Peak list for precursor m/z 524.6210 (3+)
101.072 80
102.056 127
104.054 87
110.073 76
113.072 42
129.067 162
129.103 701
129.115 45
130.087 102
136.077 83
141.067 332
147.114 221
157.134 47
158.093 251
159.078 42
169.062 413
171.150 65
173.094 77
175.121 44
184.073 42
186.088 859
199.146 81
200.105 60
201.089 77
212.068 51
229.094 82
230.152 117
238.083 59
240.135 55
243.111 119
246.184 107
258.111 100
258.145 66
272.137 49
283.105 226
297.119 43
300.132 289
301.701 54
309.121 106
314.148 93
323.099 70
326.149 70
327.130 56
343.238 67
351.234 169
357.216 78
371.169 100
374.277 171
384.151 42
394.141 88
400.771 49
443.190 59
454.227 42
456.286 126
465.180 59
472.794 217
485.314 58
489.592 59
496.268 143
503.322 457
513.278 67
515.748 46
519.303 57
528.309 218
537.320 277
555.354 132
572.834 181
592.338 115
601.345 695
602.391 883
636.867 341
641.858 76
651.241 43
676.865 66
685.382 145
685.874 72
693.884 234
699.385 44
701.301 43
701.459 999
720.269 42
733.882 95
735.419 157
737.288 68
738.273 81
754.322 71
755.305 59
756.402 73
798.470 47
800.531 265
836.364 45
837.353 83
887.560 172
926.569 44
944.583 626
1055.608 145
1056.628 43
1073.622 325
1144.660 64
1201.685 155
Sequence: ANNAGAEGSVVVEKVK
Estimated confidence: almost certain
Mods: none
Formula: C66H114N20O24
Intensity explained: 78%
Cleavages seen: 14 of 15
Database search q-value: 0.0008
Protein match: Chaperonin GroEL (groEL, A0A1M6E6S5)
Observed mass: 1570.841 Da
Fragment annotation: 701.459 = y6, 602.391 = y5, 186.088 = b2, 129.103 = y1-H2O, 601.345 = y12²⁺, 944.583 = y9, 503.322 = y4, 169.062 = b2-NH3, 636.867 = y13²⁺, 1073.622 = y10, 300.132 = b3, 537.320 = y10²⁺, 800.531 = y7, 158.093 = a2, 693.884 = y14²⁺, 283.105 = b3-NH3, 147.114 = y1, 528.309 = y10-H2O²⁺, 472.794 = y9²⁺, 572.834 = y11²⁺, 887.560 = y8, 374.277 = y3, 351.234 = y6²⁺, 129.067 = int(AG), 1201.685 = y12, 1055.608 = y10-H2O, 102.056 = imm E, 456.286 = int(VVEK), 243.111 = int(NAG), 230.152 = int(EK-CO), 592.338 = y12-H2O²⁺, 246.184 = y2, 130.087 = y1-NH3, 258.111 = int(GAE), 371.169 = b4, 314.148 = int(NAGA), 229.094 = int(NN), 199.146 = int(VV), 101.072 = int(AG-CO), 357.216 = int(VEK), 201.089 = int(AE), 173.094 = int(AE-CO), 754.322 = b9-H2O, 258.145 = int(EK), 171.150 = int(VV-CO), 1144.660 = y11, 200.105 = int(AGA), 755.305 = b9-NH3, 485.314 = y4-H2O, 240.135 = int(EK-H2O), 301.701 = y5²⁺, 400.771 = y7²⁺, 272.137 = a3, 926.569 = y9-H2O

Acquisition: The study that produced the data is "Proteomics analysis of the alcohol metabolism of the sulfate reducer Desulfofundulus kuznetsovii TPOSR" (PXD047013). Species of origin: Desulfofundulus sp. TPOSR. Sample conditions: strain: TPOSR (DSM 110707); genome: GCF_011393055.1; material: cells; treatment: methanol (20 mM) as electron donor; time: mid-exponential phase. Peptides were produced with trypsin as the protease. Tandem mass spectra were obtained on Orbitrap Exploris 480 by means of HCD fragmentation.